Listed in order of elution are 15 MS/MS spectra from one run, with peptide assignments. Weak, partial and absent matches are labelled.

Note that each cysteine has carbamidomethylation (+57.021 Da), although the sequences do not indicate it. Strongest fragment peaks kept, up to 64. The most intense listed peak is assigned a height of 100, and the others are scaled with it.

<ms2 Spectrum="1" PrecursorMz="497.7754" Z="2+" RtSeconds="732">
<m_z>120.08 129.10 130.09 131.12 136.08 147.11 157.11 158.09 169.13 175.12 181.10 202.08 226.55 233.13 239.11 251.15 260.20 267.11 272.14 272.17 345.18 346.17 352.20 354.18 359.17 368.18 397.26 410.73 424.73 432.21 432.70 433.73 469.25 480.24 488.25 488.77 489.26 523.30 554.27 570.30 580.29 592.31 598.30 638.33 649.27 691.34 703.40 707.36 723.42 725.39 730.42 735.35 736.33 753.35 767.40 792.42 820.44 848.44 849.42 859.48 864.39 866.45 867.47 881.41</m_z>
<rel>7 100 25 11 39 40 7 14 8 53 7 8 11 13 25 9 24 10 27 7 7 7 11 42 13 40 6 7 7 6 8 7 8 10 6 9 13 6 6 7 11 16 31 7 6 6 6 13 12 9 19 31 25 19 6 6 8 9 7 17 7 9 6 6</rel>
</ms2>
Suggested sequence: RDPQTHLK [90%]
Theoretical neutral mass: 993.5356 Da | Observed mass: 993.536 Da
Labelled peaks:
y1: 147.11
y2: 260.20
y3: 397.26
y6: 723.42
b2: 272.14
b5: 598.30
b6: 735.35
b6++: 368.18
b7: 848.44
b7++: 424.73
y1-H2O: 129.10
y1-NH3: 130.09
b5-H2O: 580.29
b6-H2O++: 359.17
a5: 570.30
a6: 707.36
a7: 820.44
precursor-H2O++: 488.77
precursor-NH3++: 489.26
internal THL: 352.20

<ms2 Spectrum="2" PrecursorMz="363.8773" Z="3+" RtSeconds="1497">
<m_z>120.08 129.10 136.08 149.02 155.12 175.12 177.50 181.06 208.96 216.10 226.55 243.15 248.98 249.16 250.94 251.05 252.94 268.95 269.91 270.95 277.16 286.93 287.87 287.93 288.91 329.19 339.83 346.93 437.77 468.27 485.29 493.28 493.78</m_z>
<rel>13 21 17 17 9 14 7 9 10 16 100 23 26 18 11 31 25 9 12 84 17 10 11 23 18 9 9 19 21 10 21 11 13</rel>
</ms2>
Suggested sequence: SQLYIPGRR [90%]
Theoretical neutral mass: 1088.6091 Da | Observed mass: 1088.610 Da
Labelled peaks:
y1: 175.12
y4: 485.29
y4++: 243.15
y7++: 437.77
b2: 216.10
y4-NH3: 468.27
y8-NH3++: 493.28
imm(Y): 136.08
y8-NH3++ 13C: 493.78

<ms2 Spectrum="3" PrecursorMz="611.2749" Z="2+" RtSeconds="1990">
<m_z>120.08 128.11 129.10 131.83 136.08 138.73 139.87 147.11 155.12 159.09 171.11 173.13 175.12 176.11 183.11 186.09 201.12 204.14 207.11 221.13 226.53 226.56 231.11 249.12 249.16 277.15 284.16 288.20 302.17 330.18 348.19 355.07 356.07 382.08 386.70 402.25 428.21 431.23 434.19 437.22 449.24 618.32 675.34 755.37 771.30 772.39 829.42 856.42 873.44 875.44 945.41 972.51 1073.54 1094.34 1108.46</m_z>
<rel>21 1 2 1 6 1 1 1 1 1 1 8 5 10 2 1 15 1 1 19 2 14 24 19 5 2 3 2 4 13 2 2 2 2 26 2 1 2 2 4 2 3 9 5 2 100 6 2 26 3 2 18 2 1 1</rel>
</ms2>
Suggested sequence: IYAYNYDDGK [90%]
Theoretical neutral mass: 1220.5350 Da | Protein: SMP-30/Gluconolactonase/LRE-like region domain-containing protein (FOMPIDRAFT_50998, S8EFR9) | Observed mass: 1220.535 Da
Labelled peaks:
y1: 147.11
y2: 204.14
y4: 434.19
y8: 945.41
y9: 1108.46
b2: 277.15
b3: 348.19
y1-H2O: 129.10
b3-H2O: 330.18
a2: 249.16
imm(Y): 136.08
Another precursor seems to contribute: FTVTPGSEQVR (2+, m/z 610.82): y1 175.12, b2 249.12, y3 402.25, b4 449.24, y5 618.32, y6 675.34, y7 772.39, y8 873.44, y9 972.51

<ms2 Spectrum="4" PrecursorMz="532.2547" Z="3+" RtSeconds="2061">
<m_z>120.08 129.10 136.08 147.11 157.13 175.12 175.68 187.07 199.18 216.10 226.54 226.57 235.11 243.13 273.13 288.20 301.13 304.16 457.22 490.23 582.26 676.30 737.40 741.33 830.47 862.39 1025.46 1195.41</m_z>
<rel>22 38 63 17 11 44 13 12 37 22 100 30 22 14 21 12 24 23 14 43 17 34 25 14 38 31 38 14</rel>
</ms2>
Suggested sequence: LGVYHYSVGEGEER [99%]
Theoretical neutral mass: 1593.7423 Da | Observed mass: 1593.742 Da
Labelled peaks:
y1: 175.12
y2: 304.16
y4: 490.23
y6: 676.30
y8: 862.39
y9: 1025.46
y13++: 741.33
y5-H2O++: 301.13
internal GVYH: 457.22
imm(Y): 136.08

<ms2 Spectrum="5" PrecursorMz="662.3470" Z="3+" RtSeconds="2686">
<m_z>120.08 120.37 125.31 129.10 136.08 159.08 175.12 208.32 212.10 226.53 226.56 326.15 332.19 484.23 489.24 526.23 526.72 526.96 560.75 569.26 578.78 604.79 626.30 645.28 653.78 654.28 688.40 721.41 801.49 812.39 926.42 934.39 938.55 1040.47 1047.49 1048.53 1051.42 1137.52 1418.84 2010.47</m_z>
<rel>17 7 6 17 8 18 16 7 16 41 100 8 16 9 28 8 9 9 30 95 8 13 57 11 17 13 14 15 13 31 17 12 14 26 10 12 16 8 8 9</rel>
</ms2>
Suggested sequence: DGSFHYVQIHLIKDGGAK [90%]
Theoretical neutral mass: 1984.0167 Da | Protein: Catalase (FOMPIDRAFT_1147363, S8E811) | Observed mass: 1984.019 Da
Labelled peaks:
y4: 332.19
y7: 688.40
y8: 801.49
y9: 938.55
y13++: 721.41
b8: 934.39
b9: 1047.49
y1-H2O: 129.10
imm(F): 120.08
imm(Y): 136.08

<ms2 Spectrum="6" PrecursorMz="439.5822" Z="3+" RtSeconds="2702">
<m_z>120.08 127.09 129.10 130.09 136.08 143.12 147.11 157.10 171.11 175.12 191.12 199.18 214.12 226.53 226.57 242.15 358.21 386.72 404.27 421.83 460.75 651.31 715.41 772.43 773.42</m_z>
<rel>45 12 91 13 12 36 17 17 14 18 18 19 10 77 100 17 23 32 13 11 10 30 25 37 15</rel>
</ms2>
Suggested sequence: GVGIAFGPDVTKR [99%]
Theoretical neutral mass: 1315.7248 Da | Observed mass: 1315.725 Da
Labelled peaks:
y1: 175.12
y3: 404.27
y6: 715.41
y6++: 358.21
y7: 772.43
y7++: 386.72
b2: 157.10
b3: 214.12
a2: 129.10
internal GI-CO: 143.12
internal GI: 171.11
internal GIA: 242.15
imm(F): 120.08

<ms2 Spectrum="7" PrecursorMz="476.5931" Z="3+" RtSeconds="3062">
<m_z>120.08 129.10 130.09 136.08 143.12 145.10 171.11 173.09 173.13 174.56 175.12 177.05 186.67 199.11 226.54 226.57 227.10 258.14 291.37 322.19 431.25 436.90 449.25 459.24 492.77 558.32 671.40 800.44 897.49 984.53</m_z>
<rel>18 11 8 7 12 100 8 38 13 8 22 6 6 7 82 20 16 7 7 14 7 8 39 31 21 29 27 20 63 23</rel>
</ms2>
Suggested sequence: TATGLSPEIVHFR [99%]
Theoretical neutral mass: 1426.7569 Da | Observed mass: 1426.757 Da
Labelled peaks:
y1: 175.12
y2: 322.19
y3: 459.24
y4: 558.32
y5: 671.40
y6: 800.44
y7: 897.49
y7++: 449.25
y8: 984.53
y8++: 492.77
b2: 173.09
a2: 145.10
internal GL-CO: 143.12
internal GL: 171.11
internal PE-CO: 199.11
internal PE: 227.10
internal GLS: 258.14
imm(F): 120.08

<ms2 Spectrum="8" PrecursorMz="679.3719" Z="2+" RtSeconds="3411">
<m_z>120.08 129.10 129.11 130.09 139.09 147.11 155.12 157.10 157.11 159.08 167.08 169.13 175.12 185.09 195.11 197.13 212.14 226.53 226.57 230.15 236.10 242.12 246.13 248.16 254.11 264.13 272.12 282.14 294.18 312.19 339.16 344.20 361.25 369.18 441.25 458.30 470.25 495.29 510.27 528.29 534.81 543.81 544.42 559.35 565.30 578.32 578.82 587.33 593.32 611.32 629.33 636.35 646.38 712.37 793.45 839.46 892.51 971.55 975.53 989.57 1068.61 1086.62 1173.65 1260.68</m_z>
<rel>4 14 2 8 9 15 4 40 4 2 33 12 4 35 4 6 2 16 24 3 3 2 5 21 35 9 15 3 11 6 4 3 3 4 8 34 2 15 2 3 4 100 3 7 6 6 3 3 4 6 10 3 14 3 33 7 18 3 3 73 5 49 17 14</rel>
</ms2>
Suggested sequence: PSSPPVFSTPLTK [99%]
Theoretical neutral mass: 1356.7289 Da | Protein: Uncharacterized protein (FOMPIDRAFT_1021091, S8ESN2) | Observed mass: 1356.729 Da
Labelled peaks:
y1: 147.11
y2: 248.16
y3: 361.25
y4: 458.30
y5: 559.35
y6: 646.38
y7: 793.45
y8: 892.51
y9: 989.57
y9++: 495.29
y10: 1086.62
y10++: 543.81
y11: 1173.65
y11++: 587.33
y12: 1260.68
b2: 185.09
b3: 272.12
b4: 369.18
b6: 565.30
b7: 712.37
y1-H2O: 129.10
y1-NH3: 130.09
y2-H2O: 230.15
y9-H2O: 971.55
y10-H2O: 1068.61
y10-H2O++: 534.81
y11-H2O++: 578.32
y11-NH3++: 578.82
b2-H2O: 167.08
b3-H2O: 254.11
a2: 157.10
internal PV-CO: 169.13
internal PP: 195.11
internal PV: 197.13
internal SPP-H2O: 264.13
internal SPP: 282.14
internal PPV: 294.18
internal TPL: 312.19
internal PPVF: 441.25
internal PPVFST: 629.33
imm(F): 120.08

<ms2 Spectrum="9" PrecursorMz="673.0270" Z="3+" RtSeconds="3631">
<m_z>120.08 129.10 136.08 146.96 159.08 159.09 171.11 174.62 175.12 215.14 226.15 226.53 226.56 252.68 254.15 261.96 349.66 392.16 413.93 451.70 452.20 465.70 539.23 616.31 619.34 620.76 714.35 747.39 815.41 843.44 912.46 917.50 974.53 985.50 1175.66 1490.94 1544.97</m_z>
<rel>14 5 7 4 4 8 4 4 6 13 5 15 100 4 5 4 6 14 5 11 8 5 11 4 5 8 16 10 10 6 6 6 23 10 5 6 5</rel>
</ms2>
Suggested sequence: GRSTQELASIGGLQELTTR [90%]
Theoretical neutral mass: 2016.0600 Da | Protein: Proteasome subunit beta (FOMPIDRAFT_162367, S8FA94) | Observed mass: 2016.059 Da
Labelled peaks:
y1: 175.12
y5: 619.34
y6: 747.39
y8: 917.50
y9: 974.53
b8: 843.44
b9-H2O: 912.46

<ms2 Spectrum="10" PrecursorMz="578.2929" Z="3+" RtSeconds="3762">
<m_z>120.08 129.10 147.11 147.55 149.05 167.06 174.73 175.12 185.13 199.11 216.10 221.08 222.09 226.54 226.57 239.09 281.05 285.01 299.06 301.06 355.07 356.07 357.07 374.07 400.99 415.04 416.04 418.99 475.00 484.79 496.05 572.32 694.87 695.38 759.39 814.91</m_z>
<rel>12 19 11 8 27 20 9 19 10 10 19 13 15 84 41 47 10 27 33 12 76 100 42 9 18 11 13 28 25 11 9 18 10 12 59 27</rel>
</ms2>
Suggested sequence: SQENMIRELEQTVR [90%]
Theoretical neutral mass: 1731.8574 Da | Protein: Enhancer of mRNA-decapping protein 4 WD40 repeat region domain-containing protein (FOMPIDRAFT_1026825, S8ESN7) | Observed mass: 1731.857 Da
Labelled peaks:
y1: 175.12
y9++: 572.32
y11++: 694.87
y12++: 759.39
b2: 216.10
y13-NH3++: 814.91
y11++ 13C: 695.38

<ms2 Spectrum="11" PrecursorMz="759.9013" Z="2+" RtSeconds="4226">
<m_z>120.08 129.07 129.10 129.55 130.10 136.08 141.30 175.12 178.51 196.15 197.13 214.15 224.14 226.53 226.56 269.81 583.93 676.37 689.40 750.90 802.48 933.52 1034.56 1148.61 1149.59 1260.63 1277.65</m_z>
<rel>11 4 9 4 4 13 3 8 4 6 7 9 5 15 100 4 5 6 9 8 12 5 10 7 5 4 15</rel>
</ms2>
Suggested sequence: QLENTMLNSISLR [99%]
Theoretical neutral mass: 1517.7872 Da | Protein: DNA-directed RNA polymerase subunit (FOMPIDRAFT_152872, S8F8U5) | Observed mass: 1517.788 Da
Labelled peaks:
y1: 175.12
y6: 689.40
y7: 802.48
y8: 933.52
y9: 1034.56
y10: 1148.61
y11: 1277.65
y11-NH3: 1260.63
b2-H2O: 224.14
a2: 214.15
precursor-H2O++: 750.90

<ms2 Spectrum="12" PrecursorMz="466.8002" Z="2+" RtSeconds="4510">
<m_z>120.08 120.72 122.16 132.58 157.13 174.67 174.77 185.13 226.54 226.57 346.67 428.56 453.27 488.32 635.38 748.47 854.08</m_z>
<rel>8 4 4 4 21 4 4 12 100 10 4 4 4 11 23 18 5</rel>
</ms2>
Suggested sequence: ALIFTLVR [75%]; alternatively ALLFTLVR [15%]
Observed mass: 931.586 Da
Labelled peaks for the leading candidate:
y4: 488.32
y5: 635.38
y6: 748.47
b2: 185.13
a2: 157.13
imm(F): 120.08

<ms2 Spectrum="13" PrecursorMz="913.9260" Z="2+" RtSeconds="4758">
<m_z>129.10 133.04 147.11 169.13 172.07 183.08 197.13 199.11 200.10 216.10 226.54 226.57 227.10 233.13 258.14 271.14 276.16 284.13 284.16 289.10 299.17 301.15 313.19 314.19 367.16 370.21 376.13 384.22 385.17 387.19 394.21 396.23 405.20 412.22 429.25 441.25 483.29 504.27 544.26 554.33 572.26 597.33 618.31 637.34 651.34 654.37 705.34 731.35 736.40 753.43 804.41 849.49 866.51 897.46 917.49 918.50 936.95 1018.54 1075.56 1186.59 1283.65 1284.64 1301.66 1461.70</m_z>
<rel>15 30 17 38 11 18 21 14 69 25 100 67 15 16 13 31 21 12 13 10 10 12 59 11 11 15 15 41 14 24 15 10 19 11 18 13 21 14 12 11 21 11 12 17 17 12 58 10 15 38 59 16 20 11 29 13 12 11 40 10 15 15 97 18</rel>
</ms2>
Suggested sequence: DNPYGFDVVVEATGSEK [60%]; alternatively anything else [40%]
Observed mass: 1825.837 Da
Labelled peaks:
y1: 147.11
y2: 276.16
y10: 1018.54
y1-H2O: 129.10
y2-H2O: 258.14
Another precursor seems to contribute: AQLAVGNVLPVSQCPEGTIVSNVEEK (3+, m/z 913.47): b2 200.10, b3 313.19, b4 384.22, y3 405.20, b5 483.29, y4 504.27, y5 618.31, y6 705.34, b8 753.43, y7 804.41, b9 866.51, y8 917.49, y10 1075.56, y12 1301.66

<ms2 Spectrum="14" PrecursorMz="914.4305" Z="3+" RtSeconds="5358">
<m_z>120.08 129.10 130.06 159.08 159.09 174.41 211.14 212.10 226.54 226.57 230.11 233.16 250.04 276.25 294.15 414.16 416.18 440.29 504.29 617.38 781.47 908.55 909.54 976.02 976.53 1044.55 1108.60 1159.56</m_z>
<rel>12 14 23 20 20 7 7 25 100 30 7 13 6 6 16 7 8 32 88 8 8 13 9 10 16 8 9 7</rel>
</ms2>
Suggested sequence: ASASDWDDFKTEGWTAQDLLPLM(ox)K [30%]; alternatively ASASDWDDFKTEGWTAQDLIPLM(ox)K [30%]; alternatively anything else [40%]
Observed mass: 2740.270 Da
Labelled peaks for the leading candidate:
y2: 294.15
y4: 504.29
y5: 617.38
b2: 159.08
b3: 230.11
y1-H2O: 129.10
y4-CH4SO: 440.29
y8-CH4SO: 909.54
b3-H2O: 212.10
b5-H2O: 414.16
internal TAQD: 416.18
imm(F): 120.08
imm(W): 159.09

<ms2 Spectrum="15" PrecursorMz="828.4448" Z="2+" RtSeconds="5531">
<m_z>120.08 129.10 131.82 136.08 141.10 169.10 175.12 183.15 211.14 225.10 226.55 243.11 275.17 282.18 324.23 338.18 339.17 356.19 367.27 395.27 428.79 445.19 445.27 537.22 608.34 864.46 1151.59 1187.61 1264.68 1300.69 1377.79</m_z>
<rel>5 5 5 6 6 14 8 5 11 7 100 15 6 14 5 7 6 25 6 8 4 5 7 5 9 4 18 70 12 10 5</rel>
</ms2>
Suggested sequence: QNLLPAELCTILDR [90%]
Theoretical neutral mass: 1654.8712 Da | Protein: Piwi domain-containing protein (FOMPIDRAFT_1026619, S8DHV9) | Observed mass: 1654.875 Da
Labelled peaks:
y1: 175.12
y10: 1187.61
y11: 1300.69
b2: 243.11
b3: 356.19
b2-H2O: 225.10
b3-H2O: 338.18
b3-NH3: 339.17
internal LPA: 282.18
internal LLP: 324.23
internal LLPA: 395.27

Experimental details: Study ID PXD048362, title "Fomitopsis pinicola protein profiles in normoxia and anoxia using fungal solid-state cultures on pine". The biological material was derived from Fomitopsis pinicola. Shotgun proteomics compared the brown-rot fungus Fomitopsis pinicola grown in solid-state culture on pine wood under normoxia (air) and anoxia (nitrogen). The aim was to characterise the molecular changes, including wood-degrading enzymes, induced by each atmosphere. Protease for the digest: trypsin. The experiment used Orbitrap Exploris 480 as its mass spectrometer.